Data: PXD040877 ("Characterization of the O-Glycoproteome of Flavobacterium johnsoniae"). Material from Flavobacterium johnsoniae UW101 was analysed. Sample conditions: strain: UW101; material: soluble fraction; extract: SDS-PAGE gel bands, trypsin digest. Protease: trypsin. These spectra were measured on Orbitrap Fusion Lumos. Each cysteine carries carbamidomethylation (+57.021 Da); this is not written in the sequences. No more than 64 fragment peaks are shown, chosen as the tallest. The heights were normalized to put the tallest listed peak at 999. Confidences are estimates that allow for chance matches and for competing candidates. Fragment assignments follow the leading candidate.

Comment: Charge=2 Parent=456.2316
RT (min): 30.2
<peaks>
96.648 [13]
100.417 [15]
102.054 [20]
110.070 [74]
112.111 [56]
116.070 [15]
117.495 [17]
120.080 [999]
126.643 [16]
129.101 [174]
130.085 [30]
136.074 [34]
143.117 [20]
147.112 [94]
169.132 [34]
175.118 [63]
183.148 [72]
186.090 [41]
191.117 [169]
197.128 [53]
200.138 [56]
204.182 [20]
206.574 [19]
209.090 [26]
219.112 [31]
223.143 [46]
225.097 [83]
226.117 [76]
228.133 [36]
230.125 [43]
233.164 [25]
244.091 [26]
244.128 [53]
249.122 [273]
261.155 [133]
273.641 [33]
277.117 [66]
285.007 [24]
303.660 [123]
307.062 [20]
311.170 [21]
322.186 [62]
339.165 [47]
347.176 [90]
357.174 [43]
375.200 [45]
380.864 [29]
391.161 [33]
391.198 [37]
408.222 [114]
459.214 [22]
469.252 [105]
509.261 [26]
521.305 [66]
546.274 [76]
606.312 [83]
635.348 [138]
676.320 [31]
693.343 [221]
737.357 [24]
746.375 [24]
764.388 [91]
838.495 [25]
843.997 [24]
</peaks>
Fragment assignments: 147.112 is y1+, 261.155 is y2+, 408.222 is y3+, 521.305 is y4+, 635.348 is y5+, 764.388 is y6+, 277.117 is b2+, 391.161 is b3+, 129.101 is y1-H2O+, 130.085 is y1-NH3+, 244.128 is y2-NH3+, 391.198 is y3-NH3+, 746.375 is y6-H2O+, 249.122 is a2+, 200.138 is internal NL-CO, 228.133 is internal NL, 244.091 is internal EN, 339.165 is internal ENL-H2O, 357.174 is internal ENL, 375.200 is internal NLF, 102.054 is imm. E, 120.080 is imm. F
Interpretation: FENLFNK - near certain
Mods: none; Elemental formula: C43H62N10O12; Explained intensity: 55%; Cleavages seen: 6 of 6; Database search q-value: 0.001; Source protein: Uncharacterized protein (Fjoh_1125, A5FKW7); Neutral mass: 910.449 Da; Order not fixed by the main ion series: none